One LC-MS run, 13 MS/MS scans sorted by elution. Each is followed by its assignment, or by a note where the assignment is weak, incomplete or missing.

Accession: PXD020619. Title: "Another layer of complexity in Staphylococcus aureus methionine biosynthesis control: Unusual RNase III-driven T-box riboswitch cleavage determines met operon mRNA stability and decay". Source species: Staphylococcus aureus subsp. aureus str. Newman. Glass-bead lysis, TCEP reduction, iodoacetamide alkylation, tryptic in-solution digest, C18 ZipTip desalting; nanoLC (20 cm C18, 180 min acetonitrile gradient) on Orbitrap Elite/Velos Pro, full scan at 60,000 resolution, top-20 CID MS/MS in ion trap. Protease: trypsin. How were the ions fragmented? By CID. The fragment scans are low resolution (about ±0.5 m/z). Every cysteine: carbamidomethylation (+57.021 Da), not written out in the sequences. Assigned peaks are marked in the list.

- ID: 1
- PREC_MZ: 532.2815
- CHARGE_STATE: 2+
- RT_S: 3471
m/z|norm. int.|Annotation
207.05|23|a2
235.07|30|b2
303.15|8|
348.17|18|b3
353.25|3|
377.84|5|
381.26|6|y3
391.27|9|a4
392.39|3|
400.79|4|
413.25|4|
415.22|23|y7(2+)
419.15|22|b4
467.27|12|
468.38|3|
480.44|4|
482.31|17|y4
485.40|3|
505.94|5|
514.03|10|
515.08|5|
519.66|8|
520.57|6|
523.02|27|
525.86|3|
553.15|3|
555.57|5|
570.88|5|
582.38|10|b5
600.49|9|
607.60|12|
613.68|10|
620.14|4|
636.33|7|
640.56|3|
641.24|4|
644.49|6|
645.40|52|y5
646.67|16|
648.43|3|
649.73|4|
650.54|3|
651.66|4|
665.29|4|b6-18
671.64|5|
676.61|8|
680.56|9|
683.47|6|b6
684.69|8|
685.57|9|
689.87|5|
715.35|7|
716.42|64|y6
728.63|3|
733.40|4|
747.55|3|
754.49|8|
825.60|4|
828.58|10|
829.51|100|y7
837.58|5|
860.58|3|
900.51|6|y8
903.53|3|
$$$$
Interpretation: YALAYTPEK[Label:13C(6)15N(2)], 0.99
Chemical formula: C44[13C]6H74N8[15N]2O15
Backbone bonds with an ion: 6 of 8
Measured neutral mass: 1062.548 Da

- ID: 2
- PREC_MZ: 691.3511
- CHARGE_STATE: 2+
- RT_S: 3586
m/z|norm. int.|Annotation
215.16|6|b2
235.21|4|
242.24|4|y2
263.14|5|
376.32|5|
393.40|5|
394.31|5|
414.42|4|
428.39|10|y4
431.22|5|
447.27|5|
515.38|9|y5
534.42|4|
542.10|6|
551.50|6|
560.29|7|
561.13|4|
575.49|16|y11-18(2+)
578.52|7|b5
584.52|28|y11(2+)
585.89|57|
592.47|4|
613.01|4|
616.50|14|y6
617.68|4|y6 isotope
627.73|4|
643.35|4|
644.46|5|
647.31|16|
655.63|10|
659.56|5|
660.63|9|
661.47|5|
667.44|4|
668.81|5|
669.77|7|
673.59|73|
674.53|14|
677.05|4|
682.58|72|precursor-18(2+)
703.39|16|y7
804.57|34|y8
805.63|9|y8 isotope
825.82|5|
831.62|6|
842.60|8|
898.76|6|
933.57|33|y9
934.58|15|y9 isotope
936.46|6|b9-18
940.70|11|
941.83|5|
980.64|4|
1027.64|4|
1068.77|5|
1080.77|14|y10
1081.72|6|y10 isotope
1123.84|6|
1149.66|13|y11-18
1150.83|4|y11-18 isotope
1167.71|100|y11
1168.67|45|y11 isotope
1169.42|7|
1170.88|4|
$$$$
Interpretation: TISFETSTSSVSK[Label:13C(6)15N(2)], 0.99
Chemical formula: C52[13C]6H96N12[15N]2O24
Backbone bonds with an ion: 9 of 12
Measured neutral mass: 1380.688 Da

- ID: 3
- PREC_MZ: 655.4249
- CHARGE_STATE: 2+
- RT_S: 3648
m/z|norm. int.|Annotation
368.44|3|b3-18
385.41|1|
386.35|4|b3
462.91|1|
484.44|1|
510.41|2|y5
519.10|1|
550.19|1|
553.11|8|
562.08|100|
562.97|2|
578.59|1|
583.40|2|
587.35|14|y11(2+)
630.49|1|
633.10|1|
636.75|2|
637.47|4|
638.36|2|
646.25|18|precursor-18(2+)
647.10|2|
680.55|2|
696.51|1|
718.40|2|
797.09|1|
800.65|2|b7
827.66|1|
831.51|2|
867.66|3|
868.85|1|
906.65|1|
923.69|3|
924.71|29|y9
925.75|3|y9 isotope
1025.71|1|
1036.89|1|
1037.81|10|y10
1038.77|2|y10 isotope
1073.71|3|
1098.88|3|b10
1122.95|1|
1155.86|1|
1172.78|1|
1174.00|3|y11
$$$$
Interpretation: K[Label:13C(6)15N(2)]K[Label:13C(6)15N(2)]LPFGIGQIGK[Label:13C(6)15N(2)], 0.99
Chemical formula: C43[13C]18H104N10[15N]6O14
Backbone bonds with an ion: 5 of 11
Measured neutral mass: 1308.835 Da

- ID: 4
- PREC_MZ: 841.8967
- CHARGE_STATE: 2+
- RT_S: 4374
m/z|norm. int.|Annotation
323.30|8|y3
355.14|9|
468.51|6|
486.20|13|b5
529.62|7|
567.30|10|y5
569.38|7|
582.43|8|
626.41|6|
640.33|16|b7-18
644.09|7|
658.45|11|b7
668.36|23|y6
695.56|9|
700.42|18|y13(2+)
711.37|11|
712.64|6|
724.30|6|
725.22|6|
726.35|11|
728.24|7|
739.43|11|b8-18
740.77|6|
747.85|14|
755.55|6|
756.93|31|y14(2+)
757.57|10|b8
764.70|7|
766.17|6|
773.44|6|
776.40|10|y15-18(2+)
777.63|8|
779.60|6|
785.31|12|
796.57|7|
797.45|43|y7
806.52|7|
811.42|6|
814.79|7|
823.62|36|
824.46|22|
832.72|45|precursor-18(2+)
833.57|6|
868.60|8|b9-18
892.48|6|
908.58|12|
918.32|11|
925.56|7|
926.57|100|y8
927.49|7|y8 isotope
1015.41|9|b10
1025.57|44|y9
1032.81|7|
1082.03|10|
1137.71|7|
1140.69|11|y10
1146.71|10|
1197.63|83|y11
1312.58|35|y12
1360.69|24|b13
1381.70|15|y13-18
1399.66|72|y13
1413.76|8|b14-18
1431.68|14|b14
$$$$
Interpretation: LGISDGDVEETEDAPK[Label:13C(6)15N(2)], 0.99
Chemical formula: C63[13C]6H111N15[15N]2O31
Backbone bonds with an ion: 12 of 15
Measured neutral mass: 1681.779 Da

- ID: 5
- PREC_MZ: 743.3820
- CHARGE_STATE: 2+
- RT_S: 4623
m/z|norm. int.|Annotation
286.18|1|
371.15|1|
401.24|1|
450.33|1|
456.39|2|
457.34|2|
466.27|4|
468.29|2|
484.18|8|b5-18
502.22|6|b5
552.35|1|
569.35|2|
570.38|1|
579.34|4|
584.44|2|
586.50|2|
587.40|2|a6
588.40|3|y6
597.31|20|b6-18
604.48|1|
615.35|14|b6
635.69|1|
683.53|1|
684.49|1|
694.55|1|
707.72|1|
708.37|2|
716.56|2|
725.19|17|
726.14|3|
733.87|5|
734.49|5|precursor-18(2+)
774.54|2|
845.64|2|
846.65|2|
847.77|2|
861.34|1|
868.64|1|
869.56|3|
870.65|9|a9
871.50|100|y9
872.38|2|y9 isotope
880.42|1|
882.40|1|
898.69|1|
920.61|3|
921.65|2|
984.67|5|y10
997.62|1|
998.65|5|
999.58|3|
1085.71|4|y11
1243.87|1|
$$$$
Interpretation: ISAETIPGEGFAGAR[Label:13C(6)15N(4)], 0.90
Chemical formula: C58[13C]6H102N14[15N]4O22
Backbone bonds with an ion: 4 of 14
Measured neutral mass: 1484.749 Da

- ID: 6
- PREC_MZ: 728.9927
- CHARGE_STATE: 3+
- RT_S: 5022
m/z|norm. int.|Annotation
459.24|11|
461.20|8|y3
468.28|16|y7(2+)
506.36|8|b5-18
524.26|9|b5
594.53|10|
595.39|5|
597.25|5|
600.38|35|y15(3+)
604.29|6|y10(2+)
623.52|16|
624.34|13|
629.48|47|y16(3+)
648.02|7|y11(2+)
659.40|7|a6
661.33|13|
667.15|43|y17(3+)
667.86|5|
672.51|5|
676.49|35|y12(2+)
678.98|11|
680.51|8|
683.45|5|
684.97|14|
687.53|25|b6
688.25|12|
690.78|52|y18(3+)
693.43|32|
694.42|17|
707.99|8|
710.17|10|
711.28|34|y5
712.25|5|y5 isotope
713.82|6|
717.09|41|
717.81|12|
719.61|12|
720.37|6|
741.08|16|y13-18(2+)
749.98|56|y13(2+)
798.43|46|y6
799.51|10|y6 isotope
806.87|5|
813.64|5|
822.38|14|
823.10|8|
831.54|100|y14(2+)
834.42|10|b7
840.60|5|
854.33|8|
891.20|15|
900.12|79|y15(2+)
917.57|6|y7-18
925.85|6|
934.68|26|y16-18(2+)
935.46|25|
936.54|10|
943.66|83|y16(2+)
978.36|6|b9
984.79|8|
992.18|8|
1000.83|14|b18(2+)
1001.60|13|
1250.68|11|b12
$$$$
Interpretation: DALSHYFGSSGQHSSYFER[Label:13C(6)15N(4)], 0.99
Chemical formula: C90[13C]6H131N23[15N]4O32
Backbone bonds with an ion: 14 of 18
Measured neutral mass: 2183.956 Da

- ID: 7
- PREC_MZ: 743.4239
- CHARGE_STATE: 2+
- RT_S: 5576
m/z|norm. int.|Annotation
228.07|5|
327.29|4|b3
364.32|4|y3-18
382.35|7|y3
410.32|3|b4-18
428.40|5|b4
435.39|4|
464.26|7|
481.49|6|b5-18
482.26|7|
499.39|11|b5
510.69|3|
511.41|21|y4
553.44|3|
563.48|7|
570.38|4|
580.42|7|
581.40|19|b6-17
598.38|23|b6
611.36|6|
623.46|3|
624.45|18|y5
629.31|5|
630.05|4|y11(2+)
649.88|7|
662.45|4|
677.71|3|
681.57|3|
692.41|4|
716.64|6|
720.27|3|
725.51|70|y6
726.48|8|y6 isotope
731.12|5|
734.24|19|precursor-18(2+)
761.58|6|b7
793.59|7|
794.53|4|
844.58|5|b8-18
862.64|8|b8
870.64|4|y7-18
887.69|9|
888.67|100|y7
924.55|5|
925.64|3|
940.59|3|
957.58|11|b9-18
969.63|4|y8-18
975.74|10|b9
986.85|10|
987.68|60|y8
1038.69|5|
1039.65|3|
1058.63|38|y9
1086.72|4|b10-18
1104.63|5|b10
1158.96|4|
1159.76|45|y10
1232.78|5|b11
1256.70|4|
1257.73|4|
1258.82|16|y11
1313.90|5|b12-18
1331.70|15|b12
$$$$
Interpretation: LNVTAVYTIEQVK[Label:13C(6)15N(2)], 0.99
Chemical formula: C61[13C]6H112N14[15N]2O21
Backbone bonds with an ion: 11 of 12
Measured neutral mass: 1484.833 Da

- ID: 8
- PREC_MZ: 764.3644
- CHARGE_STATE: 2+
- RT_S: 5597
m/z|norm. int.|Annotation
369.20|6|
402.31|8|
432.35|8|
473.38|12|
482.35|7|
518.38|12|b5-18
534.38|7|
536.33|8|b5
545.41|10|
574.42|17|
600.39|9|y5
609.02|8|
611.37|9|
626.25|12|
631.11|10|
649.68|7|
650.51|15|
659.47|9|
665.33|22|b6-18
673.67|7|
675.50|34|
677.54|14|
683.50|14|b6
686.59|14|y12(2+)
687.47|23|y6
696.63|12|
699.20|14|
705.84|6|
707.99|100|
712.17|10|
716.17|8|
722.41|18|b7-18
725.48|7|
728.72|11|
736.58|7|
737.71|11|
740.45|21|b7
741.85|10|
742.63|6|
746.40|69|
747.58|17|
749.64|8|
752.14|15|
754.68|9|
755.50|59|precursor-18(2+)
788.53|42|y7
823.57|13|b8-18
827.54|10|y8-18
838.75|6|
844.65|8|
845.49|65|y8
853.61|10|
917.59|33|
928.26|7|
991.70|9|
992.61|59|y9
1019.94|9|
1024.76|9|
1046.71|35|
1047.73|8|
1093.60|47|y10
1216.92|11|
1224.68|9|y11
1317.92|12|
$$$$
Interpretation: VGFMTFGTSDQTTK[Label:13C(6)15N(2)], 0.99
Chemical formula: C60[13C]6H102N14[15N]2O23S
Backbone bonds with an ion: 8 of 13
Measured neutral mass: 1526.714 Da

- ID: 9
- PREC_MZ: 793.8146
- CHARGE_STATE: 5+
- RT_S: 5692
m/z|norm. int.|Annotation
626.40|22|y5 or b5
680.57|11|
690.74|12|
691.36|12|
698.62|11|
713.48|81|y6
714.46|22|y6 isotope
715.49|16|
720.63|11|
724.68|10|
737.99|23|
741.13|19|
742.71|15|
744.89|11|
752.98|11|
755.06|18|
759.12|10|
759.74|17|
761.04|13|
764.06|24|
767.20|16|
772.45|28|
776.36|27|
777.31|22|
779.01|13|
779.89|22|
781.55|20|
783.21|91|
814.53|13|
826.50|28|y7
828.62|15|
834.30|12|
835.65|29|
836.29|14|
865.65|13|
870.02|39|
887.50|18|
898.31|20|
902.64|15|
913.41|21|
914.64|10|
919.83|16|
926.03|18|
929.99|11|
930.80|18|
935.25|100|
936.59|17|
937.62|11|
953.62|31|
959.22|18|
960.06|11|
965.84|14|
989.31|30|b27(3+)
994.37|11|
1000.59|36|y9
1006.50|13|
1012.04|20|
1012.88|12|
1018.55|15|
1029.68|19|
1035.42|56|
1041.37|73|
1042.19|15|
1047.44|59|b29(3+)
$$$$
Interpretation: EVFIHLTDK[Label:13C(6)15N(2)]SETIR[Label:13C(6)15N(4)]PELSNASDK[Label:13C(6)15N(2)]VASASSLSQDEVK[Label:13C(6)15N(2)], 0.80
Measured neutral mass: 3964.037 Da

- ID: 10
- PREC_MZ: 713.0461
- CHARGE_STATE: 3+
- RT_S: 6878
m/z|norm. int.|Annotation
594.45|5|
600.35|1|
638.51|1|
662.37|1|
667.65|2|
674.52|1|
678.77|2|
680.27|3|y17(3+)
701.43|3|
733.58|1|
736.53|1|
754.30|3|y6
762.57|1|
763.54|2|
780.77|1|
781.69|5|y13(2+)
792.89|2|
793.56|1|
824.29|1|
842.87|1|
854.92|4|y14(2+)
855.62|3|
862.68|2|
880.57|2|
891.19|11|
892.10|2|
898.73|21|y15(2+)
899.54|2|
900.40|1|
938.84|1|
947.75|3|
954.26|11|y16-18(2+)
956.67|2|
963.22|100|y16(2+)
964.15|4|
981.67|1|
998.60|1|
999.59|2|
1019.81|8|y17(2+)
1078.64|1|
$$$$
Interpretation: VLESFNITEDK[Label:13C(6)15N(2)]VIEEVEK[Label:13C(6)15N(2)], 0.90
Chemical formula: C82[13C]12H153N17[15N]4O34
Backbone bonds with an ion: 6 of 17
Measured neutral mass: 2136.116 Da

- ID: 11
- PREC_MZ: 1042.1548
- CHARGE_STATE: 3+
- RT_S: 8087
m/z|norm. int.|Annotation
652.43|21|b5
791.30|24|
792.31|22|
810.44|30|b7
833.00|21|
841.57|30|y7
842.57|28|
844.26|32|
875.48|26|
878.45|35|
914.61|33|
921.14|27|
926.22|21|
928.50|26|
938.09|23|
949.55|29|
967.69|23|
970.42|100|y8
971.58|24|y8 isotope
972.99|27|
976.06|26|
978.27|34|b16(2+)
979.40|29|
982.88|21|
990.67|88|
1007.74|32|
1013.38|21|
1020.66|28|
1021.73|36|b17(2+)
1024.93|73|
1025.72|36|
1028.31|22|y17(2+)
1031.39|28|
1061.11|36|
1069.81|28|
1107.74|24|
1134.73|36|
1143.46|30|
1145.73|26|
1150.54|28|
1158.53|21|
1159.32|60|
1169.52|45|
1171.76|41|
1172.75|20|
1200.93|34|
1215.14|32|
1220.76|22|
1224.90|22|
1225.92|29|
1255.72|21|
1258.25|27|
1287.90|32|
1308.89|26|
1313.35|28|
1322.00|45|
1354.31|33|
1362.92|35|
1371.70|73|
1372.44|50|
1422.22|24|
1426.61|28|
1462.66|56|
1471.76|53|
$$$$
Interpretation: R[Label:13C(6)15N(4)]QDEIGTPYCVTFDFDSLEDNQVTVR[Label:13C(6)15N(4)], 0.55
Measured neutral mass: 3123.443 Da

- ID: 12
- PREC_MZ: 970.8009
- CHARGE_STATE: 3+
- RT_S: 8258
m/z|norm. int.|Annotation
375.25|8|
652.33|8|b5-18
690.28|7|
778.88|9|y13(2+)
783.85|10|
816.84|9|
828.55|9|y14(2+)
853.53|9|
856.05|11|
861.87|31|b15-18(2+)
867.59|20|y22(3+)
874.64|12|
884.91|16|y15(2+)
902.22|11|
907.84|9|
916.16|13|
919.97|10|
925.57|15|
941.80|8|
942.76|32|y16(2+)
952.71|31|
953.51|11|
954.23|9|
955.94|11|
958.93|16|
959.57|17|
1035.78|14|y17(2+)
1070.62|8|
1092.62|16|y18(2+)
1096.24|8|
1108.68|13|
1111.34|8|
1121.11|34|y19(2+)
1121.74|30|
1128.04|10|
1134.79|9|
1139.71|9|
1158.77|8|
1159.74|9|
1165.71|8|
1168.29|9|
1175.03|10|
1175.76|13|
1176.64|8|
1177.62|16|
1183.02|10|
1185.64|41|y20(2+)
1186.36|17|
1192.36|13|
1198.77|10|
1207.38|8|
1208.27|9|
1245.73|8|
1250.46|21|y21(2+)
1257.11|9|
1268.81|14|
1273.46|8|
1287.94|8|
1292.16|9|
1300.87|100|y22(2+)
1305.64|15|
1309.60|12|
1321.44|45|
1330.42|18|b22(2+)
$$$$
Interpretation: FYTEEGNWDLVGNNTPVFFFR[Label:13C(6)15N(4)]DPK[Label:13C(6)15N(2)], 0.90
Chemical formula: C124[13C]12H186N26[15N]6O39
Backbone bonds with an ion: 11 of 23
Measured neutral mass: 2909.381 Da

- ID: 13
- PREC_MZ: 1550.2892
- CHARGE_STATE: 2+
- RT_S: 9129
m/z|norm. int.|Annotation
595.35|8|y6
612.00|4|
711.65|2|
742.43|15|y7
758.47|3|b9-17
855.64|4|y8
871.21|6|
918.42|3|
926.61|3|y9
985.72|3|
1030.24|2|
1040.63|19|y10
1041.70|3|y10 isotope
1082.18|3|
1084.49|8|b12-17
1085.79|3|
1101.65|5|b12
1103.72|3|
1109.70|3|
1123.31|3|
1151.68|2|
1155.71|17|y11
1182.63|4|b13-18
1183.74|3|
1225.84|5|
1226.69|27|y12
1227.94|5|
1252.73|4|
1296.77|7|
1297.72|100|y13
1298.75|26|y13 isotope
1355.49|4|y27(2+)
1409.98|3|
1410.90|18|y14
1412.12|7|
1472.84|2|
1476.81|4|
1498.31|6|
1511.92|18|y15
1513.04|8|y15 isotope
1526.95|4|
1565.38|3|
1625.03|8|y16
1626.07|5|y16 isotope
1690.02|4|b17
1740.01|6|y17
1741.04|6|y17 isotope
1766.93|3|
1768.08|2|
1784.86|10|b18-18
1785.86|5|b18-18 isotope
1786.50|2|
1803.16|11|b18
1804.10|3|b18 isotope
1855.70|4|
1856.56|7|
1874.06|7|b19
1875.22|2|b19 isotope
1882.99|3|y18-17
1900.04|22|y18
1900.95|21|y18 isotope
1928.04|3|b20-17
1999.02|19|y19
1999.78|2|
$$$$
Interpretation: GYAVGGGNVLNVVCDLTIAADNAIFGQTGPK[Label:13C(6)15N(2)], 0.99
Chemical formula: C129[13C]6H215N35[15N]2O44S
Backbone bonds with an ion: 15 of 30
Measured neutral mass: 3098.564 Da